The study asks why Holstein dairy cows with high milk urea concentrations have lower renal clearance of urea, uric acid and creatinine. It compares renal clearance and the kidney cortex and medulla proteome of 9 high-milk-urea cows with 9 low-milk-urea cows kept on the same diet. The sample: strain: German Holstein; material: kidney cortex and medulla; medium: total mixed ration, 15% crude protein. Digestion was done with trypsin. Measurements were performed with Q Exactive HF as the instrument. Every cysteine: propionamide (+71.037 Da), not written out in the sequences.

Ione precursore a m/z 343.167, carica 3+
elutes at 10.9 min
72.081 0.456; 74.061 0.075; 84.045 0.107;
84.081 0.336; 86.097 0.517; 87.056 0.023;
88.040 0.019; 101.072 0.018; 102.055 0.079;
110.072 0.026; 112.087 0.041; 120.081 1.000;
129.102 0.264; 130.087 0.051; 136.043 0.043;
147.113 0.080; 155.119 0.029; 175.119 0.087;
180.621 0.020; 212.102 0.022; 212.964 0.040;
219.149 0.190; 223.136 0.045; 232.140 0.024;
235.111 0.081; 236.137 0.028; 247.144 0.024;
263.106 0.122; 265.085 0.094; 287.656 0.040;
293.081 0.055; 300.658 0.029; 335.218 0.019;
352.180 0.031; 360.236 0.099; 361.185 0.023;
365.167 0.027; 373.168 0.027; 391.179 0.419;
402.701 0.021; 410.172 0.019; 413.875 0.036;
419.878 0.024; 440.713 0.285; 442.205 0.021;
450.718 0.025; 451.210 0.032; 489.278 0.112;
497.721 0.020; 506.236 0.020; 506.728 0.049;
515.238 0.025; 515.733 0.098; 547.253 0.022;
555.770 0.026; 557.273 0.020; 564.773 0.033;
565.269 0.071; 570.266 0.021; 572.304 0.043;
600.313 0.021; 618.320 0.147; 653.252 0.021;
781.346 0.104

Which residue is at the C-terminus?
Residue: lysine (K).

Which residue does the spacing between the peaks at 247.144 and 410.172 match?
Here the gap is 163.028, a match for methionine (M) with dioxidation with its residue mass of 163.030.

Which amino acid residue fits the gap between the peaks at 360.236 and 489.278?
The step is 129.042; glutamate (E) has residue mass 129.043 and matches it.

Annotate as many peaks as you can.
147.11 y(1) | 74.06 y(1)++ | 360.24 y(3) | 180.62 y(3)++ | 489.28 y(4) | 618.32 y(5) | 781.35 y(6) | 391.18 y(6)++ | 440.71 y(7)++ | 247.14 b(2) | 410.17 b(3) | 129.10 y(1)-H2O | 130.09 y(1)-NH3 | 236.14 y(4)-H2O++ | 600.31 y(5)-H2O | 300.66 y(5)-H2O++ | 219.15 a(2) | 235.11 int(VM(+31.99)-CO) | 263.11 int(VM(+31.99)) | 265.09 int(M(+31.99)E-CO) | 293.08 int(M(+31.99)E) | 72.08 imm(V) | 84.05 imm(E-H2O) | 84.08 imm(K-NH3) | 102.06 imm(E) | 112.09 imm(R-NH3) | 120.08 imm(F)

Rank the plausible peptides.
#1 FVM(+31.99)EEGRK | very likely, 90%